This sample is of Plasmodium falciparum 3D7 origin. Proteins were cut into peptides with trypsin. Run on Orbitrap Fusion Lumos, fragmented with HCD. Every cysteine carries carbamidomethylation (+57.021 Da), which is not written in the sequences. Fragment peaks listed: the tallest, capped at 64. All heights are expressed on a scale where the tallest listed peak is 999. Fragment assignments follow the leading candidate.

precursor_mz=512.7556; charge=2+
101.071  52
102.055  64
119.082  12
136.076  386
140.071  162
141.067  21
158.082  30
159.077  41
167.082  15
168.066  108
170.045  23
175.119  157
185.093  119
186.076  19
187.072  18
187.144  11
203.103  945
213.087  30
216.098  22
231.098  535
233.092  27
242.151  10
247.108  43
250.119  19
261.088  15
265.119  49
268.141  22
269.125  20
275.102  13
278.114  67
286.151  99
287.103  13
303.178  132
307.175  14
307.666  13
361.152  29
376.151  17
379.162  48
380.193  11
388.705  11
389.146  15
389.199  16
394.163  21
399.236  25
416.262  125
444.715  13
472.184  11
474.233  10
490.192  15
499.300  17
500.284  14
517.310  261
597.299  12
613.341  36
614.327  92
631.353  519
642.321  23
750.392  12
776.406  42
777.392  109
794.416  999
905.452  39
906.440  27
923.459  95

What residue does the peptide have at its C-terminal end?
R, arginine.

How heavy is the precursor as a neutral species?
In daltons, 1023.497, from (m/z − 1.00728) × 2.

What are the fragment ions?
175.119  y1 +R
303.178  y2 +Q
416.262  y3 +I
517.310  y4 +T
631.353  y5 +N
794.416  y6 +Y
923.459  y7 +E
231.098  b2 +TE
394.163  b3 +Y
286.151  y2-NH3
399.236  y3-NH3
499.300  y4-H2O
500.284  y4-NH3
613.341  y5-H2O
614.327  y5-NH3
307.175  y5-H2O^2
307.666  y5-NH3^2
776.406  y6-H2O
777.392  y6-NH3
388.705  y6-H2O^2
389.199  y6-NH3^2
905.452  y7-H2O
906.440  y7-NH3
213.087  b2-H2O
376.151  b3-H2O
490.192  b4-H2O
203.103  a2
216.098  NT internal
242.151  IQ internal
250.119  YN-CO internal
278.114  YN internal
361.152  YNT-H2O internal
379.162  YNT internal
101.071  imm Q
102.055  imm E
136.076  imm Y

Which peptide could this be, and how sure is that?
TEYNTIQR
Est. probability: 99%

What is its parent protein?
Merozoite surface protein MSA180 (PF3D7_1014100, Q8IJQ4), residues 1095 to 1102.

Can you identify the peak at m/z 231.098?
The identity of the m/z 231.098 peak is b2: the first 2 residues (TE), charge 1+.

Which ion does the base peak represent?
The signal at m/z 794.416 corresponds to y6, namely the last 6 residues (YNTIQR), charge 1+.

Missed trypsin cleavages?
Zero.